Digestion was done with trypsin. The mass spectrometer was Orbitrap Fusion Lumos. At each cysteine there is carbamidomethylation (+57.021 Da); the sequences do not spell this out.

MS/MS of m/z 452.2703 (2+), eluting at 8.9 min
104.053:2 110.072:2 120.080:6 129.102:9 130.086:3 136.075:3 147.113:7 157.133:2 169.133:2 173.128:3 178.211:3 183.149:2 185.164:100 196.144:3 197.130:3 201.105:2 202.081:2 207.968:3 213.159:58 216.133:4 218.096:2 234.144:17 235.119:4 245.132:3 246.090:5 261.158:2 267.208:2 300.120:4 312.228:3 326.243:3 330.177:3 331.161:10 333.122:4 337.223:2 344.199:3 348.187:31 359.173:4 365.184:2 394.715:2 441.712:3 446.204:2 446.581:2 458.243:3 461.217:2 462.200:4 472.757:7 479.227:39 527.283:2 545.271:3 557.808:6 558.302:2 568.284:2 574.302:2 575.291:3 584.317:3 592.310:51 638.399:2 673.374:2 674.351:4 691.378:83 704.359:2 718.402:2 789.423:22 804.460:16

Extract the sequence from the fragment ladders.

The neutral mass is 902.526 Da for the 2+ precursor at m/z 452.2703.

The y series is read from the C-terminus and starts from water plus a proton (19.018):
y1 147.113: +128.095 = K
y2 234.144: +87.031 = S
y3 348.187: +114.043 = N
y4 479.227: +131.040 = M
y5 592.310: +113.083 = L/I
y6 691.378: +99.068 = V
y7 804.460: +113.082 = L/I
Intact peptide (MH+) less the final y ion: 99.07 = V

The b-ion series, read from the N-terminus, with a start of 1.007 (one proton):
b2 213.159: +212.152 = possibly L/I + V
b3 312.228: +99.069 = V

Answer: the peptide is VLVLMNSK, with calculated mass 902.526 Da. Caveat: nothing in these steps tells L from I.

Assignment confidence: 99%
Peaks accounted for: 147.113 y1, 234.144 y2, 348.187 y3, 479.227 y4, 592.310 y5, 691.378 y6, 804.460 y7, 213.159 b2, 312.228 b3, 129.102 y1-H2O, 130.086 y1-NH3, 216.133 y2-H2O, 330.177 y3-H2O, 331.161 y3-NH3, 461.217 y4-H2O, 462.200 y4-NH3, 574.302 y5-H2O, 673.374 y6-H2O, 674.351 y6-NH3, 185.164 a2, 202.081 NS internal, 218.096 MN-CO internal, 245.132 LM internal, 246.090 MN internal, 326.243 LVL internal, 333.122 MNS internal, 344.199 VLM internal, 359.173 LMN internal, 446.204 LMNS internal, 458.243 VLMN internal, 104.053 Imm-M